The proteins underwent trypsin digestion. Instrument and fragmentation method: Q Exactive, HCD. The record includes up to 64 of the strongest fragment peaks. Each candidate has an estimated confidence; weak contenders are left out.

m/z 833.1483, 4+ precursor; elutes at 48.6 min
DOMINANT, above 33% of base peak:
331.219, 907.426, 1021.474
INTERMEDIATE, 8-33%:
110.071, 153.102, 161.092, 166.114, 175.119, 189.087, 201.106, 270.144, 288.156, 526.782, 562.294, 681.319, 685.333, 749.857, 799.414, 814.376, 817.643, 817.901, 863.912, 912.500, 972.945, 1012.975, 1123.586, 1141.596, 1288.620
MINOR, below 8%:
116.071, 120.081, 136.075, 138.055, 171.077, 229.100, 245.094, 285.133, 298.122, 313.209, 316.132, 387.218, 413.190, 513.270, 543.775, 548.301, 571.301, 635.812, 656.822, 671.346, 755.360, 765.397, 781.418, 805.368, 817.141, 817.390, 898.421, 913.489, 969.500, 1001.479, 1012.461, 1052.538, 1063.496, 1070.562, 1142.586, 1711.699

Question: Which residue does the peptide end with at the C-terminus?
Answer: Arginine (R)

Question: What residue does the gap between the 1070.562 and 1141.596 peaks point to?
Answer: Difference 71.034, in line with alanine (A) (residue mass 71.037).

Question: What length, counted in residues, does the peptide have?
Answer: A total of 30 residues.

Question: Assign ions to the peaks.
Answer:
  175.119 y1
  331.219 y2
  166.114 y2(2+)
  543.775 y9(2+)
  656.822 y11(2+)
  685.333 y12(2+)
  749.857 y13(2+)
  814.376 y14(2+)
  863.912 y15(2+)
  907.426 y16(2+)
  972.945 y17(2+)
  1021.474 y18(2+)
  681.319 y18(3+)
  189.087 b2
  288.156 b3
  387.218 b4
  671.346 b6
  799.414 b7
  912.500 b8
  969.500 b9
  1070.562 b10
  1141.596 b11
  571.301 b11(2+)
  1288.620 b12
  313.209 y2-H2O
  805.368 y14-H2O(2+)
  898.421 y16-H2O(2+)
  1012.461 y18-H2O(2+)
  171.077 b2-H2O
  270.144 b3-H2O
  1052.538 b10-H2O
  526.782 b10-H2O(2+)
  1123.586 b11-H2O
  562.294 b11-H2O(2+)
  635.812 b12-H2O(2+)
  161.092 a2
  817.141 precursor-CH4SO(4+)
  201.106 int. PM-CO
  229.100 int. PM
  245.094 int. M[Oxidation]P
  285.133 int. FH
  316.132 int. AM[Oxidation]P
  413.190 int. FHQ
  110.071 H immonium
  120.081 F immonium
  817.390 precursor-CH4SO(4+) M+1
  817.643 precursor-CH4SO(4+) M+2
  817.901 precursor-CH4SO(4+) M+3

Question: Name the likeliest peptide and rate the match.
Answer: TSVVFHQLGTAM[Oxidation]PMSVEEGPEC[Carbamidomethyl]QGPVVDRR
Match confidence: confident